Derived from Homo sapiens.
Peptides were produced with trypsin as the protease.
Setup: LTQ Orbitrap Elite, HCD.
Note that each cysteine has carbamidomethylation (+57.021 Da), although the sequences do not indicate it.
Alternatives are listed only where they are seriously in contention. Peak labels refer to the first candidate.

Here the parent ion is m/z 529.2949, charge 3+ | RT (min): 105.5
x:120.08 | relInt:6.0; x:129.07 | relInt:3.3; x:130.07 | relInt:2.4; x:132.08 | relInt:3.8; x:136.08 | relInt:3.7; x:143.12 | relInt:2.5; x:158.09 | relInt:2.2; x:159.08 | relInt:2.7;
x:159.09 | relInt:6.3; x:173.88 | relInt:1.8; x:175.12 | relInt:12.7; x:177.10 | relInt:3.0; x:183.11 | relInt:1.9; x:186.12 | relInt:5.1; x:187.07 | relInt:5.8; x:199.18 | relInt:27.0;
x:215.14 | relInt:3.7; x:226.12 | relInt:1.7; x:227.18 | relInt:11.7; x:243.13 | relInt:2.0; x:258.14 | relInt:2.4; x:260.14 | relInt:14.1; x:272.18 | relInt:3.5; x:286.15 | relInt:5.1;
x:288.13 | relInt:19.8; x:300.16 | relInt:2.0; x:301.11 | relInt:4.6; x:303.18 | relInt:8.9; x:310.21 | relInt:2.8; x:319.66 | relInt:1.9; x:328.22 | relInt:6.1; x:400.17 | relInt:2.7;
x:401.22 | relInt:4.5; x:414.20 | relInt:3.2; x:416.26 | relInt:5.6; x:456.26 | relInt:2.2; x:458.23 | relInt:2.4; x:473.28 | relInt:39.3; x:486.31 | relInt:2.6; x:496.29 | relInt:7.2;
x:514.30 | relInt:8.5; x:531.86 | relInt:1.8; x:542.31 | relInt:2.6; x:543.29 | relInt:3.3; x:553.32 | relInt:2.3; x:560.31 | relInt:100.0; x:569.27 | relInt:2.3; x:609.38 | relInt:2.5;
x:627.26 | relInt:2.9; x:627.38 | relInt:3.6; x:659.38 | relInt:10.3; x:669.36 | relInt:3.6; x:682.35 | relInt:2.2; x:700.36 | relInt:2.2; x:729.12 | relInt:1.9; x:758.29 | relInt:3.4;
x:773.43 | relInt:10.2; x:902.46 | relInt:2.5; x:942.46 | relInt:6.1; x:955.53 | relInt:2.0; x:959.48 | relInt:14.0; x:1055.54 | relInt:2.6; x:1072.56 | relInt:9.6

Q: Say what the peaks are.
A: 158.09: y1-NH3, 159.08: internal-GE-CO, 159.09: imm. W, 175.12: y1, 187.07: internal-GE, 199.18: a2, 215.14: internal-IT, 227.18: b2, 258.14: internal-SGL, 260.14: internal-TW-CO, 286.15: y2-NH3, 288.13: internal-TW, 301.11: internal-GEN, 303.18: y2, 310.21: b3-H2O, 328.22: b3, 401.22: internal-ITW, 414.20: internal-IGEN, 416.26: y3, 456.26: y4-NH3, 473.28: y4, 486.31: a4, 496.29: b4-H2O, 514.30: b4, 542.31: y5-H2O, 543.29: y5-NH3, 560.31: y5, 609.38: b5-H2O, 627.38: b5, 659.38: y6, 773.43: y7, 902.46: y8, 942.46: y9-NH3, 959.48: y9, 1055.54: y10-NH3, 1072.56: y10

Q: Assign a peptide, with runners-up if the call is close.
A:
  LITWIGENVSGLQR - secure

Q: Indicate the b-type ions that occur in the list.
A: b2, b3, b4 and b5.

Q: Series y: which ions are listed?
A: y1, y2, y3, y4, y5, y6, y7, y8, y9 and y10.

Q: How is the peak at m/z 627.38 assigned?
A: It is b5 at m/z 627.38: the first 5 residues (LITWI), charge 1+.

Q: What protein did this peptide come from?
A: Coactosin-like protein (COTL1, Q14019), residues 78 to 91.